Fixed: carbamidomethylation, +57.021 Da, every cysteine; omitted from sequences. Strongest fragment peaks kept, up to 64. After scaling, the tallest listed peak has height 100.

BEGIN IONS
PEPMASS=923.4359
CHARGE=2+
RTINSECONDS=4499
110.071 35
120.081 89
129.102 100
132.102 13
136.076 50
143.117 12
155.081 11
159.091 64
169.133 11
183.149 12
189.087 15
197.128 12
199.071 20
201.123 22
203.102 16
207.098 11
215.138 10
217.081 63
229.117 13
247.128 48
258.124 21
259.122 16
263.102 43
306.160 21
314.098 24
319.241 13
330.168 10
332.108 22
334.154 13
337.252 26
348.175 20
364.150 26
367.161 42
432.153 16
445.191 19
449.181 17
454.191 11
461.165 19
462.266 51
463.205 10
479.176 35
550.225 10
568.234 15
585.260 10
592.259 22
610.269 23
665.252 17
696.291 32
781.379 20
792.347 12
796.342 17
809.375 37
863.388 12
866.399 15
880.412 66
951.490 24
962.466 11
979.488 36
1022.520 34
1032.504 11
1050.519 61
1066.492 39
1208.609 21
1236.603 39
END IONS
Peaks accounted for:
132.10	y1
247.13	y2
348.18	y3
463.21	y4
610.27	y5
796.34	y6
866.40	b9
979.49	b10
1050.52	b11
1236.60	b12
229.12	y2-18
330.17	y3-18
445.19	y4-18
592.26	y5-18
962.47	b10-17
1032.50	b11-18
143.12	a2
951.49	a10
1022.52	a11
1208.61	a12
314.10	int DTD-18
332.11	int DTD
364.15	int FDT
367.16	int PPGD
449.18	int WFD
454.19	int PPGDS
479.18	int FDTD
550.23	int WFDT
568.23	int PPGDSN
120.08	Imm-F
159.09	Imm-W
Top hit: GLPPGDSNQLAWFDTDL, near certain
Modified residues: none | Calculated mass: 1844.8581 Da | Precursor mass error: -0.5 ppm | Intensity explained: 48% | Cleavages seen: 8 of 16 | Observed mass: 1844.857 Da

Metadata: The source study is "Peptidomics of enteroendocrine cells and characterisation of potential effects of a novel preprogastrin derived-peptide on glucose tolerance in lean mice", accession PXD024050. This sample is of Mus musculus origin. Enzyme: none (no digestion step). The instrument used was Q Exactive.